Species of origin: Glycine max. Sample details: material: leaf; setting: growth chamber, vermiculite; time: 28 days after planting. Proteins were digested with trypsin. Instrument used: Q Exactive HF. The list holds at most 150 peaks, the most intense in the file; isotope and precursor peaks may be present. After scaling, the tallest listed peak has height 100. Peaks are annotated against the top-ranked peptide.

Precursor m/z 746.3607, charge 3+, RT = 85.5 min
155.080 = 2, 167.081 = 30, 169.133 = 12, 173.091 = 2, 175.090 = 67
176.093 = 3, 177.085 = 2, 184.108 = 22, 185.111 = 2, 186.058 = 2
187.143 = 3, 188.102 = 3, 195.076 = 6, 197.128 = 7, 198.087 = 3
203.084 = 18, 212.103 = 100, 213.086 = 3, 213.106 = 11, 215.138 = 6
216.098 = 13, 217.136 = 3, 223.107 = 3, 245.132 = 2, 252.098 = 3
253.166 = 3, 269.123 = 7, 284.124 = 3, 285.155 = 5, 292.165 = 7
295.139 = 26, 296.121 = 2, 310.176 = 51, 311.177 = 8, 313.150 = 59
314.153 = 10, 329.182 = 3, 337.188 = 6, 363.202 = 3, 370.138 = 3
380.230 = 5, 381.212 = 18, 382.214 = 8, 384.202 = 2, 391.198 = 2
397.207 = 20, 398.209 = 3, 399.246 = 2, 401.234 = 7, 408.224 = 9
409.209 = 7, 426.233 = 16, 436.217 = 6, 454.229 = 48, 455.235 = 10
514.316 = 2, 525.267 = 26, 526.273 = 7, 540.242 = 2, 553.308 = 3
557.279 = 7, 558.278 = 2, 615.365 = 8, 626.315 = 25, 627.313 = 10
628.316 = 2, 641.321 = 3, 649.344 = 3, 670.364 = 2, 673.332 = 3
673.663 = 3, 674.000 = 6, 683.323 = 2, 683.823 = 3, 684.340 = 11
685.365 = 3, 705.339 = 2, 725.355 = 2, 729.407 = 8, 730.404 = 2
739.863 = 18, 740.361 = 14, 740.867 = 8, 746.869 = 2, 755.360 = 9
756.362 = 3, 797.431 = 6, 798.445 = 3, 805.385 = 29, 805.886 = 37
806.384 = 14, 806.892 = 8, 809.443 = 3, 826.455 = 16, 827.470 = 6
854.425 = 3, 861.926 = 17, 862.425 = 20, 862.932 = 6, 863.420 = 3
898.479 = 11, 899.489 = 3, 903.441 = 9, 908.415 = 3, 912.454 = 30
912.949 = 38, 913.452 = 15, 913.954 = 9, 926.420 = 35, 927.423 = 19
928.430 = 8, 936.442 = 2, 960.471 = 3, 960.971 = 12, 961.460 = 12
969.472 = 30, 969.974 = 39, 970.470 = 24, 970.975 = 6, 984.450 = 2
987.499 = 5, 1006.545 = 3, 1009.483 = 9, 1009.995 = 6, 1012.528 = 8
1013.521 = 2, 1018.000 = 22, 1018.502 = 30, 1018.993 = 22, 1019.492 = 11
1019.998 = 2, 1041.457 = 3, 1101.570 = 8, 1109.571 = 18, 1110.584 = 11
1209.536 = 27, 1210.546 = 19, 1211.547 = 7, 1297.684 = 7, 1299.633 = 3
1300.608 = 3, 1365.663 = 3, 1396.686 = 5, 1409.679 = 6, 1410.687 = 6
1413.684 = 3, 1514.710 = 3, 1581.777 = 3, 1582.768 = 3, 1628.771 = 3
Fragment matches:
- 310.176: y(2) +YK
- 397.207: y(3) +S
- 454.229: y(4) +G
- 525.267: y(5) +A
- 626.315: y(6) +T
- 755.360: y(7) +E
- 926.420: y(9) +GN
- 1041.457: y(10) +D
- 1209.536: y(12) +PA
- 683.323: y(13)++ +R
- 739.863: y(14)++ +L
- 805.385: y(15)++ +M
- 861.926: y(16)++ +L
- 912.454: y(17)++ +T
- 969.472: y(18)++ +N
- 1018.000: y(19)++ +P
- 203.084: b(2) +AM
- 292.165: y(2)-H2O
- 436.217: y(4)-H2O
- 908.415: y(9)-H2O
- 903.441: y(17)-H2O++
- 960.471: y(18)-H2O++
- 1009.483: y(19)-NH3++
- 854.425: b(8)-H2O
- 175.090: a(2)
- 155.080: int. TA-H2O
- 173.091: int. TA
- 184.108: int. PN-CO
- 187.143: int. TL-CO
- 188.102: int. NT-CO
- 197.128: int. TL-H2O
- 198.087: int. NT-H2O
- 212.103: int. PN
- 215.138: int. TL
- 216.098: int. NT
- 217.136: int. LM-CO
- 245.132: int. LM
- 284.124: int. PAD
- 295.139: int. PNT-H2O
- 313.150: int. PNT
- 329.182: int. NTL
- 401.234: int. MLR
- 426.233: int. PNTL
- 514.316: int. LMLR
- 176.093: a(2) M+1
- 185.111: int. PN-CO M+1
- 213.106: int. PN M+1
- 311.177: y(2) M+1
- 314.153: int. PNT M+1
- 398.209: y(3) M+1
- 455.235: y(4) M+1
- 526.273: y(5) M+1
- 627.313: y(6) M+1
- 628.316: y(6) M+2
- 683.823: y(13)++ M+1
- 740.361: y(14)++ M+1
- 740.867: y(14)++ M+2
- 756.362: y(7) M+1
- 805.886: y(15)++ M+1
- 806.384: y(15)++ M+2
- 806.892: y(15)++ M+3
- 862.425: y(16)++ M+1
- 862.932: y(16)++ M+2
- 912.949: y(17)++ M+1
- 913.452: y(17)++ M+2
- 913.954: y(17)++ M+3
- 927.423: y(9) M+1
- 928.430: y(9) M+2
- 969.974: y(18)++ M+1
- 970.470: y(18)++ M+2
- 970.975: y(18)++ M+3
- 1018.502: y(19)++ M+1
- 1210.546: y(12) M+1
- 1211.547: y(12) M+2
Ranking:
1. AMPNTLMLRPADGNETAGSYK (confidence 0.99)
Modifications: none
Monoisotopic mass: 2236.0616 Da
Precursor mass error: -0.6 ppm
Matched intensity: 73%
Measured neutral mass: 2236.060 Da
Residues whose order the peaks leave open: A1-M2, P10-A11, G13-N14, Y20-K21